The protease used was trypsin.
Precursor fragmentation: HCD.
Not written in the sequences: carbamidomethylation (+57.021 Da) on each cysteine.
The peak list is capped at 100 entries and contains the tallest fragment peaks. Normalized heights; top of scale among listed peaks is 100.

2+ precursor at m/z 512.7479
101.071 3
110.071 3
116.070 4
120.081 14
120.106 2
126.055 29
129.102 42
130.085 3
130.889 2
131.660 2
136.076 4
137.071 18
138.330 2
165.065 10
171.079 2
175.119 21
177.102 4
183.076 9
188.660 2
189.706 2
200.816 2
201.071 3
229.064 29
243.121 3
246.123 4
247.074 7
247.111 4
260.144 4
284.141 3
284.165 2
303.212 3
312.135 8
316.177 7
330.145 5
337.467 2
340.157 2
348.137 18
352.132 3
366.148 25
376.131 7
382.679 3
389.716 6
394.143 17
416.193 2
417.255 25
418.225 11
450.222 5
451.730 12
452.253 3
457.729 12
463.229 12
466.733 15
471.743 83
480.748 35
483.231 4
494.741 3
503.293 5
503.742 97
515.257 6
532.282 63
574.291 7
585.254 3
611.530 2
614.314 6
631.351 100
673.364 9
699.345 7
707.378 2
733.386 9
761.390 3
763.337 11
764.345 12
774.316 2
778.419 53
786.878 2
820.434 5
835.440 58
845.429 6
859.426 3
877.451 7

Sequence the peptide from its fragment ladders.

The 2+ precursor at m/z 512.7479 corresponds to a neutral mass of 1023.481 Da.

y ions: C-terminus first, starting mass water plus a proton (19.018):
y1 175.119: +156.101 = R
y2 303.212: +128.093 = K
y3 417.255: +114.043 = N
y4 532.282: +115.027 = D
y5 631.351: +99.069 = V
y6 778.419: +147.068 = F
y7 835.440: +57.021 = G
Last y ion to whole peptide (MH+): 189.05 = M(+15.99) with the terminal +42.01

Reading from the N-terminal end, the b series starts at a proton (1.007):
b2 247.074: +246.067 = a mass that would fit D + M
b3 394.143: +147.069 = F

The spectrum matches [+42.0106]-M[+15.9949]GFVDNKR, whose calculated mass is 1023.481 Da.

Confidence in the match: 0.99
What each peak is:
m/z 120.081: imm F
m/z 175.119: y1
m/z 183.076: b2-CH4SO
m/z 229.064: b2-H2O
m/z 247.074: b2
m/z 303.212: y2
m/z 316.177: y5²⁺
m/z 330.145: b3-CH4SO
m/z 366.148: a3
m/z 376.131: b3-H2O
m/z 389.716: y6²⁺
m/z 394.143: b3
m/z 417.255: y3
m/z 418.225: y7²⁺
m/z 480.748: parent-CH4SO²⁺
m/z 503.742: parent-H2O²⁺
m/z 515.257: y4-NH3
m/z 532.282: y4
m/z 631.351: y5
m/z 761.390: y6-NH3
m/z 778.419: y6
m/z 835.440: y7